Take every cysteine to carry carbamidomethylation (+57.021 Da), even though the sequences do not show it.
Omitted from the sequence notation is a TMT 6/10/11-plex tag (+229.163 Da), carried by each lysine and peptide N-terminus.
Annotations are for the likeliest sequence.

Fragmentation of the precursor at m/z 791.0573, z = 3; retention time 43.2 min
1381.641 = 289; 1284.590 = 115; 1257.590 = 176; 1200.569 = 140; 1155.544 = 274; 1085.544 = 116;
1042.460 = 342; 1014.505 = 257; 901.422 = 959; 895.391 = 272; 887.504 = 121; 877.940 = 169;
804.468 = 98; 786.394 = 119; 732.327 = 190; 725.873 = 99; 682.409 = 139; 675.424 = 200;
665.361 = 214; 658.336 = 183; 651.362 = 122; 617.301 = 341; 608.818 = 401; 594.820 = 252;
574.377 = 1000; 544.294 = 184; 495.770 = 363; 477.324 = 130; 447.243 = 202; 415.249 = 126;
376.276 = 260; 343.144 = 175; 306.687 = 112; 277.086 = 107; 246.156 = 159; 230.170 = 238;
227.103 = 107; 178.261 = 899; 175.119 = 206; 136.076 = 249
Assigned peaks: y1 = 175.12; y2 = 246.16; y5 = 617.30; y6 = 732.33; y7 = 895.39; y8 = 1042.46; y9 = 1155.54; y10 = 1284.59; y11 = 1381.64; b3^2 = 306.69; b6^2 = 447.24; b7^2 = 495.77; b8^2 = 544.29; b9^2 = 608.82; b10^2 = 665.36; b13^2 = 877.94; internal-PE = 227.10; Imm-Y = 136.08; tag ion = 230.17
Leading candidate: RPEHSGPPELFYDQNEAR
Confidence: very high
Close rivals: none in contention
Mods: only the fixed ones
Elemental formula: C101[13C]4H156N29[15N]O33
Precursor mass error: -2.3 ppm
Backbone bonds with an ion: 11 of 17
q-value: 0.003
Stretches of unproven order: R1-E3, H4-G6, Q14-E16
Another precursor seems to contribute: GQENQDIADGYM[Oxidation]ETPTK (3+), giving y1 = 376.28; b2 = 415.25; y2 = 477.32; y3 = 574.38; b4 = 658.34; y4 = 675.42; b5 = 786.39; y5 = 804.47; b6 = 901.42; b7 = 1014.51; b8 = 1085.54; b9 = 1200.57; b10 = 1257.59

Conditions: Species sampled: Cricetulus griseus. Sample conditions: tmt channels: CHO-K1-IgG cells, CHL-YN-IgG cells, lung tissue (triplicates); fraction: 23. The sample was digested using trypsin. Fragmentation by HCD; spectra measured on Orbitrap Fusion Lumos.